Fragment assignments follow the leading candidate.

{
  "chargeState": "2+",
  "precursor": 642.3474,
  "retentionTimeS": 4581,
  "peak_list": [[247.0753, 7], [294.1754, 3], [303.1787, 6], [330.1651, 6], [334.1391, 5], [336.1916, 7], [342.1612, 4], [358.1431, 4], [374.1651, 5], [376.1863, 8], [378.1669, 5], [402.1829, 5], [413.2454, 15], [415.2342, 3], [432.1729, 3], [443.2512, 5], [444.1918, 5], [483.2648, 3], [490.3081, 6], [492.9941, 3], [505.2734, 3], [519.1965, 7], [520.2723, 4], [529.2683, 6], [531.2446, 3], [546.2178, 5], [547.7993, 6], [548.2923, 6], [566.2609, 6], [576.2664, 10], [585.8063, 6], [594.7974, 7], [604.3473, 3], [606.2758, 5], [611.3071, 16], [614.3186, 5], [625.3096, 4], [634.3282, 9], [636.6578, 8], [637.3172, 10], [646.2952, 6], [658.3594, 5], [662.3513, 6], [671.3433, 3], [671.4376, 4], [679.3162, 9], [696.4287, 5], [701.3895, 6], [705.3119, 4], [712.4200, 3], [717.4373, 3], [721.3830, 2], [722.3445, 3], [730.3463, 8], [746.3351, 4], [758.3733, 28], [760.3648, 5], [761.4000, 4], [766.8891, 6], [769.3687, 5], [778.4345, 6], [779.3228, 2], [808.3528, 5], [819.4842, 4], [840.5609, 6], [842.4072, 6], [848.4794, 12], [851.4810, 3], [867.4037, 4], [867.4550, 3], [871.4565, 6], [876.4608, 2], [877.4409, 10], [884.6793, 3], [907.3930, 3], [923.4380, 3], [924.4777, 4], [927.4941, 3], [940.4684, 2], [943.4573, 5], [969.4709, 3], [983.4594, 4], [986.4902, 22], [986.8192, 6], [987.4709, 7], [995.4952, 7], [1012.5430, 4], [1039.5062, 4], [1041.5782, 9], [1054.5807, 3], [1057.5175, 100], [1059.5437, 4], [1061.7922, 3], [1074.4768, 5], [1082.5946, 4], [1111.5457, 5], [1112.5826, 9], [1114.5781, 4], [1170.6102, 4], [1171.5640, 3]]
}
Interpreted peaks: {"611.3071": "y5", "758.3733": "y6", "871.4565": "y7", "986.4902": "y8", "1057.5175": "y9", "529.2683": "y9(2+)", "1170.6102": "y10", "585.8063": "y10(2+)", "413.2454": "b4", "969.4709": "y8-NH3", "1039.5062": "y9-H2O", "376.1863": "int. DIF", "378.1669": "int. EFT"}
Peptide candidates:
1. IIADIFEFTSK [99%]
Error: -0.5 ppm | Explained intensity: 34% | Bond coverage: 6 of 10 | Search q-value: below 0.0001 | Neutral mass: 1282.680 Da | Residues whose order the peaks leave open: E7-K11

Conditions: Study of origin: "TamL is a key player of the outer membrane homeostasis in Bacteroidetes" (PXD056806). Sampled organism(s): Flavobacterium johnsoniae. The sample was digested using trypsin. Spectrometer: timsTOF Pro.